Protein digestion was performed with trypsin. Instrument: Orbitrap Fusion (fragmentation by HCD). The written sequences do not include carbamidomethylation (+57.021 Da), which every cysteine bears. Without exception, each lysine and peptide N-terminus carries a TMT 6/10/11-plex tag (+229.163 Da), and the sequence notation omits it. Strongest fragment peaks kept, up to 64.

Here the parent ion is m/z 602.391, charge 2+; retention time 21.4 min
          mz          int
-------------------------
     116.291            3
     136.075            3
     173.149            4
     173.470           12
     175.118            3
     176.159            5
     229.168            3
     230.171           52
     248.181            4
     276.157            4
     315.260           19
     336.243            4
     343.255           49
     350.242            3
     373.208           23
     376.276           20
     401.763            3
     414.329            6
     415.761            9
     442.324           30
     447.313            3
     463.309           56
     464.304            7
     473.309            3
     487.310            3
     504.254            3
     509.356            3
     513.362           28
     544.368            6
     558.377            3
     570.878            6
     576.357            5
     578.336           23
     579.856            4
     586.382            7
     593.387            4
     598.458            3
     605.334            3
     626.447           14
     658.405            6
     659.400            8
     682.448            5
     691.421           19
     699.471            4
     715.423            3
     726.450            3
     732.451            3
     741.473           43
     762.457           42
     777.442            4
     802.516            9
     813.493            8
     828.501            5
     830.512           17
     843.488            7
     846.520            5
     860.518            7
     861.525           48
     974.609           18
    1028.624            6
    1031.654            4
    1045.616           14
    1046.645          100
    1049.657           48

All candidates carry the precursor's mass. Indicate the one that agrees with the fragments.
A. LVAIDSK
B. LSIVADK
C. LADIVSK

Option A. Matched b and y ions per candidate: 12 for A, 4 for B and 6 for C.

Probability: 0.99
Fragment ions: 230.171 -> tag ion | 315.260 -> a(1) | 343.255 -> b(1) | 376.276 -> y(1) | 414.329 -> a(2) | 442.324 -> b(2) | 463.309 -> y(2) | 513.362 -> b(3) | 578.336 -> y(3) | 593.387 -> p-H2O^2 | 626.447 -> b(4) | 691.421 -> y(4) | 741.473 -> b(5) | 762.457 -> y(5) | 828.501 -> b(6) | 861.525 -> y(6)